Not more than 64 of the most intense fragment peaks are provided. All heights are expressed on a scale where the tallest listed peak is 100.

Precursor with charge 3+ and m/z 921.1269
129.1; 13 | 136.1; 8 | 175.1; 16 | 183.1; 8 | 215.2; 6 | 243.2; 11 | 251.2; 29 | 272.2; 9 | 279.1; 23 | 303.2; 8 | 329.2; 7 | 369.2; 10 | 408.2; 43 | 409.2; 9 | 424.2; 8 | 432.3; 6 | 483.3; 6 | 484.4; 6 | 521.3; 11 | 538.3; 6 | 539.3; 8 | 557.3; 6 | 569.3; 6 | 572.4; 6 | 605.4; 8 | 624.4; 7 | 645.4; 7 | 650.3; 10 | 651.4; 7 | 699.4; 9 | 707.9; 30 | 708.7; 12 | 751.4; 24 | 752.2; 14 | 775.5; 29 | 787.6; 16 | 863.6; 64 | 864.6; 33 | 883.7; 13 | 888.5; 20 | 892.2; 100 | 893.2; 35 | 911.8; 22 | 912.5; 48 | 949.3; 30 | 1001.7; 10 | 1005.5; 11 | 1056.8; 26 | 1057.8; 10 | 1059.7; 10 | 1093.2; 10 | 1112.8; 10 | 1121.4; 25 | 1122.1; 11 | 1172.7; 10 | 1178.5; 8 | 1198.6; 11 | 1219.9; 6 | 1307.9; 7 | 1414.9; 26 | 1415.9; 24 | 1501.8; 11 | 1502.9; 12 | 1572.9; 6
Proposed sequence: DYEIESQNPLASPTNTLLGSAKEQR [0.99]
Chemical formula: C117H189N33O44 | Calculated mass: 2760.3566 Da | Explained intensity: 53% | Organism: Homo sapiens | Measured neutral mass: 2760.359 Da | Residues whose order the peaks leave open: D1-Y2, P9-L10, P13-T16, G19-K22
Assignments: 175.1 (y1) | 303.2 (y2) | 432.3 (y3) | 775.5 (y7) | 888.5 (y8) | 1001.7 (y9) | 1414.9 (y13) | 707.9 (y13²⁺) | 1501.8 (y14) | 751.4 (y14²⁺) | 1572.9 (y15) | 892.2 (y17²⁺) | 949.3 (y18²⁺) | 1056.8 (y20²⁺) | 1121.4 (y21²⁺) | 279.1 (b2) | 408.2 (b3) | 521.3 (b4) | 650.3 (b5) | 369.2 (b6²⁺) | 1198.6 (y11-H2O) | 251.2 (a2) | 136.1 (imm. Y) | 409.2 (b3 13C) | 1415.9 (y13 13C) | 1502.9 (y14 13C)

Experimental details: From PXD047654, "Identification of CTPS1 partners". Sample species: Homo sapiens. Conditions of this sample: strain: HEK293T; material: cells; extract: GFP-Trap immunoprecipitate, on-bead tryptic digest. Protein cleavage by trypsin. Acquisition: HCD on Orbitrap Fusion. Expect fragment mass errors of up to 0.5 m/z.